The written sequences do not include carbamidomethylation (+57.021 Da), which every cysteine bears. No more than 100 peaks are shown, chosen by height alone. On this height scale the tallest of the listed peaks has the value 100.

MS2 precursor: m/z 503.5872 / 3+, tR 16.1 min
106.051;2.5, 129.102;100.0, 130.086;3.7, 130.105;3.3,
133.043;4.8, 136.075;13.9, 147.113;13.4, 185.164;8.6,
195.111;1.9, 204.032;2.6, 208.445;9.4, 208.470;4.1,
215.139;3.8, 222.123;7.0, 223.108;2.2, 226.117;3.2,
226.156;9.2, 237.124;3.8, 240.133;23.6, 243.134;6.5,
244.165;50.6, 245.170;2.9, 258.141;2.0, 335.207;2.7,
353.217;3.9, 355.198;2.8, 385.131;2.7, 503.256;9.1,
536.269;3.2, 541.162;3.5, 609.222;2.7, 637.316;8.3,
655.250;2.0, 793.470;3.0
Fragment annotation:
y1-H2O	129.10
y1-NH3	130.09
y1-H2O M+1	130.11
imm. Y	136.08
y1	147.11
internal IE-CO	215.14
y2-H2O	226.16
b2-H2O	240.13
internal IE	243.13
y2	244.17
y2 M+1	245.17
b2	258.14
b3-H2O	353.22
y3-H2O	355.20
y4	536.27
y5	637.32
Putative peptide: EKIEEDKTYEPK
Reliability: 0.90
Other contenders: none close
Theoretical neutral mass: 1507.7406 Da; Bond coverage: 5 of 11; Stretches of unproven order: E1-K2, I3-K7, Y9-E10

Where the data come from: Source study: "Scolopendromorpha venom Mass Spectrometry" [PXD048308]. Conditions of this sample: organism: Hemiscolopendra marginata; material: whole venom; extract: tryptic digest with spiked E. coli protein standards. Proteins were subjected to digestion with trypsin. Measurements were performed with Q Exactive HF as the instrument.